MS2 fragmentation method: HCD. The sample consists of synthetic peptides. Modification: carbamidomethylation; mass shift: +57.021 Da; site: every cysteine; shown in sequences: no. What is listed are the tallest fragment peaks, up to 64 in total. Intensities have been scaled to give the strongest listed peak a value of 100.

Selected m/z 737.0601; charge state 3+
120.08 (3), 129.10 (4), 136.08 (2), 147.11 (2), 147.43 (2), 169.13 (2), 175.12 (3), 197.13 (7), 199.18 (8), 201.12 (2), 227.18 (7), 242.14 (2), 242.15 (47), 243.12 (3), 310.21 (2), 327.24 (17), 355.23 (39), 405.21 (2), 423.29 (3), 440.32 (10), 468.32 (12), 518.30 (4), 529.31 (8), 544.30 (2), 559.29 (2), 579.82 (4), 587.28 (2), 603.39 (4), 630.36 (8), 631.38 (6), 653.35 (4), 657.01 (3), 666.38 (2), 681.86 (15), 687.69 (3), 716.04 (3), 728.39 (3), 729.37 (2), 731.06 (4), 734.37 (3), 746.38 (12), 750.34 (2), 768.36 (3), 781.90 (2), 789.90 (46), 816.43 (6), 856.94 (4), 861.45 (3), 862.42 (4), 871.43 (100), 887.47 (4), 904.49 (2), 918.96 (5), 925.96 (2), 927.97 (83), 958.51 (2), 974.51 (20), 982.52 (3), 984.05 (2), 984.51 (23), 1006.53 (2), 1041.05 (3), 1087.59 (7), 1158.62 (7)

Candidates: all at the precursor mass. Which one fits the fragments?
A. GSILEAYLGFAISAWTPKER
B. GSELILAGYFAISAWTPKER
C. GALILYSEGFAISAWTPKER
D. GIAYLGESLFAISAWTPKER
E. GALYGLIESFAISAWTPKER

Candidate C, GALILYSEGFAISAWTPKER. b and y ions matched in the spectrum: 14 for A, 12 for B, 22 for C, 16 for D and 16 for E.

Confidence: 0.99
Assigned peaks:
imm(F) 120.08
imm(Y) 136.08
y1 175.12
int(LI-CO) 199.18
int(IS) 201.12
int(LI) 227.18
b3 242.15
a4 327.24
b4 355.23
a5 440.32
b5 468.32
y4 529.31
y9^2 544.30
y10^2 579.82
a6 603.39
y5 630.36
b6 631.38
y11^2 653.35
y12^2 681.86
precursor-H2O^3 731.06
y13^2 746.38
y14^2 789.90
y6 816.43
y15-H2O^2 862.42
y15^2 871.43
y7 887.47
y16-H2O^2 918.96
y16^2 927.97
y8 974.51
y17^2 984.51
y18^2 1041.05
y9 1087.59
y10 1158.62